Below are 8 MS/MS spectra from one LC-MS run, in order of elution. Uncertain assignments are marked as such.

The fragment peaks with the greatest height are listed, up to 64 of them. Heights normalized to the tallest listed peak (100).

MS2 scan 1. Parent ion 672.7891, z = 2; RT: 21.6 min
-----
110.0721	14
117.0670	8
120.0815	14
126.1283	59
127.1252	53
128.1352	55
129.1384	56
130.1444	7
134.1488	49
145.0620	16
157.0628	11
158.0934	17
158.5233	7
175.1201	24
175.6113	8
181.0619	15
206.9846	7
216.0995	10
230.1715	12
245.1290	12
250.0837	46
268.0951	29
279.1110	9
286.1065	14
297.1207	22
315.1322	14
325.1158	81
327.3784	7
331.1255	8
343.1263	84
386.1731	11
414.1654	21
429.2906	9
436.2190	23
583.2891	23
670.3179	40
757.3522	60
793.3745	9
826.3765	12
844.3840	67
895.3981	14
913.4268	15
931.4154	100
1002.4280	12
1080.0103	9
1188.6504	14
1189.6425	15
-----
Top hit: Q[-17.0265]SSGASSSSFSSSR (prob. 70%)
Assigned peaks:
-----
110.0721	14 (none)
117.0670	8 (int SG-CO)
120.0815	14 (immonium F)
126.1283	59 (none)
127.1252	53 (none)
128.1352	55 (none)
129.1384	56 (none)
130.1444	7 (none)
134.1488	49 (none)
145.0620	16 (int SG)
157.0628	11 (none)
158.0934	17 (y1-NH3)
158.5233	7 (none)
175.1201	24 (y1)
175.6113	8 (none)
181.0619	15 (b2-H2O)
206.9846	7 (none)
216.0995	10 (int SGA)
230.1715	12 (none)
245.1290	12 (y2-NH3)
250.0837	46 (none)
268.0951	29 (b3-H2O)
279.1110	9 (none)
286.1065	14 (b3)
297.1207	22 (none)
315.1322	14 (a4)
325.1158	81 (b4-H2O)
327.3784	7 (none)
331.1255	8 (none)
343.1263	84 (b4)
386.1731	11 (none)
414.1654	21 (b5)
429.2906	9 (none)
436.2190	23 (y4)
583.2891	23 (y5)
670.3179	40 (y6)
757.3522	60 (y7)
793.3745	9 (none)
826.3765	12 (y8-H2O)
844.3840	67 (y8)
895.3981	14 (none)
913.4268	15 (none)
931.4154	100 (y9)
1002.4280	12 (none)
1080.0103	9 (none)
1188.6504	14 (none)
1189.6425	15 (none)
-----

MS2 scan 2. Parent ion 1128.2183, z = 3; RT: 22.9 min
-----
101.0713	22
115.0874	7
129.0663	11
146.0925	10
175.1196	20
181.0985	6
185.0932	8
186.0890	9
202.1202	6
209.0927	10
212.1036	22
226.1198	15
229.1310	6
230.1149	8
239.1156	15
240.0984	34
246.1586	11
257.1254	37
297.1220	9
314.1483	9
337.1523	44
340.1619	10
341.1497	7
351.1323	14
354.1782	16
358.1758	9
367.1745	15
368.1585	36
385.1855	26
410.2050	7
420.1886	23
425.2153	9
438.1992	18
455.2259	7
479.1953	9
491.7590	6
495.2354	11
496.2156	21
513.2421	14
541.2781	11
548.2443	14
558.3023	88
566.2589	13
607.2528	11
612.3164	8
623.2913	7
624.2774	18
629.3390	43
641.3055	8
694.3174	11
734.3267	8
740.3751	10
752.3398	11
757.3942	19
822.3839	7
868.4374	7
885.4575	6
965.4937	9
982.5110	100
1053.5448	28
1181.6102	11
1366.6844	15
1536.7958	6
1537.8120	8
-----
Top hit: none found

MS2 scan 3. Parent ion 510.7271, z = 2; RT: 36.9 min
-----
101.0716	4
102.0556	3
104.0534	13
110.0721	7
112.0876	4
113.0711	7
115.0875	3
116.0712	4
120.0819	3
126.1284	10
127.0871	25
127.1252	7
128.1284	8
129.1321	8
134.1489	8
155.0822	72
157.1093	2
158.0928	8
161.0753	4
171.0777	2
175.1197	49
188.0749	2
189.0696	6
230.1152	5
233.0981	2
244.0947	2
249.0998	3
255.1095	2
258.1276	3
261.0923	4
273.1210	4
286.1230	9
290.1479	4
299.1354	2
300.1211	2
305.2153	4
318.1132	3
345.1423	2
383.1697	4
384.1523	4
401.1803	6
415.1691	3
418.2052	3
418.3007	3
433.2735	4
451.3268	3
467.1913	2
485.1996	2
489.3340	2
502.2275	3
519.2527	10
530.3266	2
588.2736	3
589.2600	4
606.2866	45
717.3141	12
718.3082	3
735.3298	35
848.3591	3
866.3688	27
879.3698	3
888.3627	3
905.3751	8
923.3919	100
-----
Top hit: PGMESTQDR (prob. 99%)
Assigned peaks:
-----
101.0716	4 (immonium Q)
102.0556	3 (immonium E)
104.0534	13 (immonium M)
110.0721	7 (none)
112.0876	4 (immonium R-NH3)
113.0711	7 (none)
115.0875	3 (none)
116.0712	4 (none)
120.0819	3 (none)
126.1284	10 (none)
127.0871	25 (a2)
127.1252	7 (none)
128.1284	8 (none)
129.1321	8 (none)
134.1489	8 (none)
155.0822	72 (b2)
157.1093	2 (y1-H2O)
158.0928	8 (y1-NH3)
161.0753	4 (int GM-CO)
171.0777	2 (none)
175.1197	49 (y1)
188.0749	2 (none)
189.0696	6 (int GM)
230.1152	5 (int TQ)
233.0981	2 (int ME-CO)
244.0947	2 (int QD)
249.0998	3 (none)
255.1095	2 (none)
258.1276	3 (a3)
261.0923	4 (int ME)
273.1210	4 (y2-NH3)
286.1230	9 (b3)
290.1479	4 (y2)
299.1354	2 (none)
300.1211	2 (none)
305.2153	4 (none)
318.1132	3 (int GME)
345.1423	2 (int TQD)
383.1697	4 (none)
384.1523	4 (none)
401.1803	6 (y3-NH3)
415.1691	3 (b4)
418.2052	3 (y3)
418.3007	3 (none)
433.2735	4 (none)
451.3268	3 (none)
467.1913	2 (none)
485.1996	2 (none)
489.3340	2 (none)
502.2275	3 (y4-NH3)
519.2527	10 (y4)
530.3266	2 (none)
588.2736	3 (y5-H2O)
589.2600	4 (y5-NH3)
606.2866	45 (y5)
717.3141	12 (y6-H2O)
718.3082	3 (y6-NH3)
735.3298	35 (y6)
848.3591	3 (y7-H2O)
866.3688	27 (y7)
879.3698	3 (none)
888.3627	3 (none)
905.3751	8 (y8-H2O)
923.3919	100 (y8)
-----

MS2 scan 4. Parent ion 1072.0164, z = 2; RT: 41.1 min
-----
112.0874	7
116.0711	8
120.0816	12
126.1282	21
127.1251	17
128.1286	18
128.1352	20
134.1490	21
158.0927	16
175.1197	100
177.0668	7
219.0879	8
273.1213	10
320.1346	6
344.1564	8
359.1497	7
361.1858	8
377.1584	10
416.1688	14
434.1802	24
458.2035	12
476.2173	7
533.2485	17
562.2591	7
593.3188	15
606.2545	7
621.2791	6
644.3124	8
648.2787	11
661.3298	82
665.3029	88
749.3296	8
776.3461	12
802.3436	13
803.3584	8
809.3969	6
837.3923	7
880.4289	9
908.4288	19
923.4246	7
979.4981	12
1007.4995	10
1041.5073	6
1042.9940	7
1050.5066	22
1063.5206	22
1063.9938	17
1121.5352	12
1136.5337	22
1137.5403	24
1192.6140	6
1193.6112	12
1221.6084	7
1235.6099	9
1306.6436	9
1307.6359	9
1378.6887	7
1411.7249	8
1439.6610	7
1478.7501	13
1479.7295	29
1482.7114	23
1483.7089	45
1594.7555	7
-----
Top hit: RGTGGVDTAAVGGVFDVSNADR plus a sodium ion in place of a proton (+21.982 Da), site not determined (prob. 90%)
Assigned peaks:
-----
112.0874	7 (immonium R-NH3)
116.0711	8 (none)
120.0816	12 (immonium F)
126.1282	21 (none)
127.1251	17 (none)
128.1286	18 (none)
128.1352	20 (none)
134.1490	21 (none)
158.0927	16 (y1-NH3)
175.1197	100 (y1)
177.0668	7 (none)
219.0879	8 (none)
273.1213	10 (y2-NH3)
320.1346	6 (none)
344.1564	8 (y3-NH3)
359.1497	7 (none)
361.1858	8 (y3)
377.1584	10 (none)
416.1688	14 (none)
434.1802	24 (none)
458.2035	12 (y4-NH3)
476.2173	7 (none)
533.2485	17 (none)
562.2591	7 (y5)
593.3188	15 (none)
606.2545	7 (none)
621.2791	6 (none)
644.3124	8 (y6-NH3)
648.2787	11 (b7-NH3)
661.3298	82 (y6)
665.3029	88 (b7)
749.3296	8 (b8-NH3)
776.3461	12 (y7)
802.3436	13 (none)
803.3584	8 (none)
809.3969	6 (a9)
837.3923	7 (b9)
880.4289	9 (a10)
908.4288	19 (b10)
923.4246	7 (y8)
979.4981	12 (a11)
1007.4995	10 (b11)
1041.5073	6 (none)
1042.9940	7 (none)
1050.5066	22 (none)
1063.5206	22 (precursor-NH3++)
1063.9938	17 (none)
1121.5352	12 (b13)
1136.5337	22 (y11)
1137.5403	24 (y11 isotope)
1192.6140	6 (none)
1193.6112	12 (none)
1221.6084	7 (none)
1235.6099	9 (y12)
1306.6436	9 (y13)
1307.6359	9 (y13 isotope)
1378.6887	7 (none)
1411.7249	8 (none)
1439.6610	7 (none)
1478.7501	13 (y15)
1479.7295	29 (none)
1482.7114	23 (b16)
1483.7089	45 (none)
1594.7555	7 (none)
-----

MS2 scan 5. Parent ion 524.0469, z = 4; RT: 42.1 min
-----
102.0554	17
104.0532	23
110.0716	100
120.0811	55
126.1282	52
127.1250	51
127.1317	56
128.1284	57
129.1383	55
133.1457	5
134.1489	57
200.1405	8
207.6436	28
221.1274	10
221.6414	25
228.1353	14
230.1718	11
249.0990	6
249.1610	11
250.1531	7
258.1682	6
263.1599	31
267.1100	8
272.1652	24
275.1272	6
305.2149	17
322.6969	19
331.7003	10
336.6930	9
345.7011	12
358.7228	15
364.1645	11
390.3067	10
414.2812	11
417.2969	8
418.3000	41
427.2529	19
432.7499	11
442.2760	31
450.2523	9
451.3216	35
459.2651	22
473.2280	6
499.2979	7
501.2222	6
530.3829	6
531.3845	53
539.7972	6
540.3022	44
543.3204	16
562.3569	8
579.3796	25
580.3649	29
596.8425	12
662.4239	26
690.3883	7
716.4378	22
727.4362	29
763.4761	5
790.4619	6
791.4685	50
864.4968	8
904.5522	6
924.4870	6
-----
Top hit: not identified

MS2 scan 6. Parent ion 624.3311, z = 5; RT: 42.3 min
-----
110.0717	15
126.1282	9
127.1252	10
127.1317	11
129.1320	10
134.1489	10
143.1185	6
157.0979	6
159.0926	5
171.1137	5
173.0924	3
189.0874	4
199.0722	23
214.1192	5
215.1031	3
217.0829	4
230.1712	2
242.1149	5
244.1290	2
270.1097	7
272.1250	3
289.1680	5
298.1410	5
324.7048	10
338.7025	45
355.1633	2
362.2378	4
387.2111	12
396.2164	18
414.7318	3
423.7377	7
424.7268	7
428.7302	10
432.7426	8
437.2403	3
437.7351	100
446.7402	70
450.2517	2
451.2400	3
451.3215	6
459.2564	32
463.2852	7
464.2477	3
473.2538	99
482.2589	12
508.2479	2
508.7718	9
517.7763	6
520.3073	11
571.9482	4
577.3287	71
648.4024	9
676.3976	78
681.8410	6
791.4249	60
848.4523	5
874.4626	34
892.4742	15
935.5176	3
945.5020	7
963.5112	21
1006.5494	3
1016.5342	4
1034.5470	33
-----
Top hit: not identified

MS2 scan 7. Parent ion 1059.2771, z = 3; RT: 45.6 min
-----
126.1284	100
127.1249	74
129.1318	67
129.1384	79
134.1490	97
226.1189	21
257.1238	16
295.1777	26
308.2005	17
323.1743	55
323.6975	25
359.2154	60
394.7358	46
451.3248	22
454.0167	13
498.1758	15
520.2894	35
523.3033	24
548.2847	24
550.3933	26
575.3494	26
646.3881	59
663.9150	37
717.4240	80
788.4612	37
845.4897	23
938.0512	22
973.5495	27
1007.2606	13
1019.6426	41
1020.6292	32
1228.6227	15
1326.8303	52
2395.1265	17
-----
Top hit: no peptide assigned

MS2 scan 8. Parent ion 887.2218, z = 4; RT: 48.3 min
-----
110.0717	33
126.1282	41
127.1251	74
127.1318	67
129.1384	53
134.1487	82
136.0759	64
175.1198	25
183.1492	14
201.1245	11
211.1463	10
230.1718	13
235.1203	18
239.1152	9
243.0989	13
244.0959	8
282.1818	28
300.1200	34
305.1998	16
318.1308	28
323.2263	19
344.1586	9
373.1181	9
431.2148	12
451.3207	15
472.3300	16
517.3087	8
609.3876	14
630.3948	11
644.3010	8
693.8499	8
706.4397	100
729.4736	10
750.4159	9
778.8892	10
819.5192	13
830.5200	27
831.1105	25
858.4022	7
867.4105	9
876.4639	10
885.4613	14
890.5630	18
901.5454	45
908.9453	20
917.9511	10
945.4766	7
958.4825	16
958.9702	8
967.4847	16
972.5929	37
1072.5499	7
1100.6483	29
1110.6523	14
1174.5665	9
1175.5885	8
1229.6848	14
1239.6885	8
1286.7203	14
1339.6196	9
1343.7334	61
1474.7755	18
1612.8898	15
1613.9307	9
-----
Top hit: AYSPRFLYM[+15.9949]WPNARISVMGGEQAATVLATVAR selected as M+3 (prob. 70%) / AYSP[+15.9949]RFLYMWPNARISVMGGEQAATVLATVAR selected as M+3 (prob. 5%) / AYSPRFLYMWP[+15.9949]NARISVMGGEQAATVLATVAR selected as M+3 (prob. 5%)
Assigned peaks (top candidate):
-----
110.0717	33 (none)
126.1282	41 (none)
127.1251	74 (none)
127.1318	67 (none)
129.1384	53 (none)
134.1487	82 (none)
136.0759	64 (immonium Y)
175.1198	25 (y1)
183.1492	14 (none)
201.1245	11 (none)
211.1463	10 (none)
230.1718	13 (none)
235.1203	18 (none)
239.1152	9 (none)
243.0989	13 (none)
244.0959	8 (int GGE)
282.1818	28 (none)
300.1200	34 (none)
305.1998	16 (none)
318.1308	28 (none)
323.2263	19 (none)
344.1586	9 (none)
373.1181	9 (none)
431.2148	12 (none)
451.3207	15 (none)
472.3300	16 (none)
517.3087	8 (y5)
609.3876	14 (none)
630.3948	11 (y6)
644.3010	8 (none)
693.8499	8 (none)
706.4397	100 (none)
729.4736	10 (y7)
750.4159	9 (none)
778.8892	10 (none)
819.5192	13 (none)
830.5200	27 (y8)
831.1105	25 (none)
858.4022	7 (none)
867.4105	9 (none)
876.4639	10 (none)
885.4613	14 (none)
890.5630	18 (none)
901.5454	45 (y9)
908.9453	20 (none)
917.9511	10 (none)
945.4766	7 (none)
958.4825	16 (none)
958.9702	8 (none)
967.4847	16 (none)
972.5929	37 (y10)
1072.5499	7 (none)
1100.6483	29 (y11)
1110.6523	14 (none)
1174.5665	9 (none)
1175.5885	8 (none)
1229.6848	14 (y12)
1239.6885	8 (none)
1286.7203	14 (y13)
1339.6196	9 (none)
1343.7334	61 (y14)
1474.7755	18 (y15)
1612.8898	15 (none)
1613.9307	9 (none)
-----

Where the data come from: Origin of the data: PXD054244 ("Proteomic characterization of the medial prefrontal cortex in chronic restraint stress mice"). The sample originates from Mus musculus. Experimental condition: material: medial prefrontal cortex. Proteins were cut into peptides with trypsin. Measurements were performed with Orbitrap Fusion Lumos as the instrument.